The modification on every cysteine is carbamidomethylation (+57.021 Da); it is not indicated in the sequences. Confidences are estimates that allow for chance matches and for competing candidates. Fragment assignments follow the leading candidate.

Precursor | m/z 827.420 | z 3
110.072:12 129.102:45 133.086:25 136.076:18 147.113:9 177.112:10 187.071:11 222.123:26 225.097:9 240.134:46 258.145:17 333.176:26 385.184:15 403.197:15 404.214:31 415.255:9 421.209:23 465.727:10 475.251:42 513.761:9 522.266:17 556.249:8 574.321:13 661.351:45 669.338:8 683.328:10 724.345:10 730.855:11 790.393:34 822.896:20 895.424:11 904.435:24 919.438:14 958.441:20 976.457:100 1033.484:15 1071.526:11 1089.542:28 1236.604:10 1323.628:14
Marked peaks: 147.113 = y1 +K; 333.176 = y3 +GE; 404.214 = y4 +A; 475.251 = y5 +A; 574.321 = y6 +V; 661.351 = y7 +S; 790.393 = y8 +E; 919.438 = y9 +E; 976.457 = y10 +G; 1089.542 = y11 +I; 1236.604 = y12 +F; 730.855 = y14 2+ +HS; 822.896 = y16 2+ +PS; 904.435 = y17 2+ +Y; 129.102 = y1-H2O; 258.145 = y2-H2O; 958.441 = y10-H2O; 1071.526 = y11-H2O; 895.424 = y17-H2O 2+; 187.071 = internal-GE; 225.097 = internal-SH; 403.197 = internal-EKY-H2O; 421.209 = internal-EKY; 556.249 = internal-PSHSF; 669.338 = internal-PSHSFI; 110.072 = immonium H; 136.076 = immonium Y
Best match: SSIKEKYPSHSFIGEESVAAGEK
Match confidence: 90%
Chemical formula: C109H170N28O38; Explained intensity: 74%; Source protein: Inositol monophosphatase 1 (IMPA1, P29218); Observed mass: 2479.238 Da; Order taken from the database: S1-K6, P8-S9, H10-S11, G21-E22

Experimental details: The sample is from Homo sapiens. Fragmentation type: HCD.